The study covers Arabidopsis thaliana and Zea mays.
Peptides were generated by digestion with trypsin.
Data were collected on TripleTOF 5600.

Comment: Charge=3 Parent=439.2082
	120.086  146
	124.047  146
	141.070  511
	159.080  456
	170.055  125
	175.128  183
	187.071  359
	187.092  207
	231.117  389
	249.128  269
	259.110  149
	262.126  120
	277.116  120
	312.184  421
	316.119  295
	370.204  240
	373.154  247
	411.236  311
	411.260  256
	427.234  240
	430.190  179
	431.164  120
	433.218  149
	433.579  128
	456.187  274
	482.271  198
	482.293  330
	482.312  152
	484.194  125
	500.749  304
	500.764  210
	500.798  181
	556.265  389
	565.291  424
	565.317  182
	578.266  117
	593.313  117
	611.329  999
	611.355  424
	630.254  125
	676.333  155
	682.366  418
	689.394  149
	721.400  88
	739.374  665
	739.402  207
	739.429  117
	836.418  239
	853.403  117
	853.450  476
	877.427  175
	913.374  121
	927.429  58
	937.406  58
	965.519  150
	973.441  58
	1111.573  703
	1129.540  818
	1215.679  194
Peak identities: 312.184 (y2), 411.236 (y3), 482.293 (y4), 611.329 (y5), 682.366 (y6), 739.374 (y7), 370.204 (y7^2), 853.450 (y8), 427.234 (y8^2), 500.749 (y9^2), 1129.540 (y10), 565.291 (y10^2), 187.071 (b2), 316.119 (b3), 593.313 (y5-H2O), 721.400 (y7-H2O), 836.418 (y8-NH3), 1111.573 (y10-H2O), 556.265 (y10-H2O^2), 159.080 (a2), 433.218 (prec-H2O^3), 249.128 (internal EF-CO), 259.110 (internal EF-H2O), 262.126 (internal FN), 277.116 (internal EF)
Best match: GEEFNGAEAVHR
Reliability: 0.99
Modified residues: none
Chemical formula: C55H82N18O20
Calculated mass: 1314.5953 Da
Mass error: +5.7 ppm
Matched intensity: 60%
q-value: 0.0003
Neutral mass: 1314.603 Da